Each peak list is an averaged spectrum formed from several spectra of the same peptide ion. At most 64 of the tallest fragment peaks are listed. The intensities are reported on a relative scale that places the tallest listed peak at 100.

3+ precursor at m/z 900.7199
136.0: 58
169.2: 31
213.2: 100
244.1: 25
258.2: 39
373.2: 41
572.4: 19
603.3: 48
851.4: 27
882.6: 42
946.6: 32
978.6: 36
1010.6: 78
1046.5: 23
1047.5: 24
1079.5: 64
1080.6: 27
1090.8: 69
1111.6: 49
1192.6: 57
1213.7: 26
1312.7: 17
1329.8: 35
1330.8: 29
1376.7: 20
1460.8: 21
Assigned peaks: b(2)-H2O or y(2)-H2O 258.2 | b(3)-NH3 373.2 | y(5) 603.3 | a(7) 851.4 | y(8) 978.6 | y(9) 1079.5 | y(9) M+1 1080.6 | y(18)++ 1090.8 | y(10) 1192.6 | y(11)-NH3 1312.7 | y(11) 1329.8 | y(11) M+1 1330.8 | y(12) 1460.8
First choice: M[+15.9949]QNMVC[+57.0215]VETMMHLTC[+57.0215]TNMPVEK (weak, 55%); alternatively MQNM[+15.9949]VC[+57.0215]VETMMHLTC[+57.0215]TNMPVEK (very weak, 30%)
Species: Zea mays

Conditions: The biological material was derived from Zea mays. The experiment used HCD for fragmentation. MS2 resolution: low (0.5 m/z tolerance).